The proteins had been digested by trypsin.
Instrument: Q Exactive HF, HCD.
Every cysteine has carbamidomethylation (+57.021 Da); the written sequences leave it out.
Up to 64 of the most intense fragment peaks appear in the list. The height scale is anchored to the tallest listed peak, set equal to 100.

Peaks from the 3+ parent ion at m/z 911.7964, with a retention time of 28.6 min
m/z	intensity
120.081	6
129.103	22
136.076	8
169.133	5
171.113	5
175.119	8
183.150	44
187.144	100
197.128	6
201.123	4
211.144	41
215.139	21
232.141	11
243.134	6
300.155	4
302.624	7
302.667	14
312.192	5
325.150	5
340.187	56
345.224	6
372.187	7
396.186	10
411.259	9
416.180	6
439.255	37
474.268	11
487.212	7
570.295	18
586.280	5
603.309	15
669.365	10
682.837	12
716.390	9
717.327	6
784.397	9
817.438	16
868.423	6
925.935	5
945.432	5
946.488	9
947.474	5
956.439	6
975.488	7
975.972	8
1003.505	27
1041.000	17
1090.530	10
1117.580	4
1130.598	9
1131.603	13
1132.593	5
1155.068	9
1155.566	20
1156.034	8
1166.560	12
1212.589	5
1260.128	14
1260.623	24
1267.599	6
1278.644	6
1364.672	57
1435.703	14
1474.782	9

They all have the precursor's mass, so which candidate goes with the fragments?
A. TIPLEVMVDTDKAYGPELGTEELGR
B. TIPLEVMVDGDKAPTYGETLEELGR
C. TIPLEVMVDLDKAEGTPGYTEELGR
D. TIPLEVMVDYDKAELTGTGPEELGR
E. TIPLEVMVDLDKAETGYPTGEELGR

(B)

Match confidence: high
Peaks accounted for: 136.076: imm. Y | 171.113: int(LG) | 175.119: y1 | 183.150: int(IP-CO) | 187.144: a2 | 197.128: b2-H2O | 211.144: int(IP) | 215.139: b2 | 232.141: y2 | 243.134: int(LE) | 300.155: int(ELG) | 312.192: b3 | 340.187: int(PLE) | 345.224: y3 | 372.187: int(GDKA) | 416.180: int(DGDK) | 439.255: int(PLEV) | 474.268: y4 | 570.295: int(PLEVM) | 586.280: y5-NH3 | 603.309: y5 | 669.365: int(PLEVMV) | 682.837: y12++ | 716.390: y6 | 784.397: b15++ | 817.438: y7 | 868.423: y16++ | 925.935: y17++ | 946.488: y8 | 975.488: y18++ | 1003.505: y9 | 1041.000: y19++ | 1090.530: y20++ | 1155.068: y21++ | 1155.566: y21++ 13C | 1166.560: y10 | 1260.128: y23++ | 1260.623: y23++ 13C | 1267.599: y11 | 1364.672: y12 | 1435.703: y13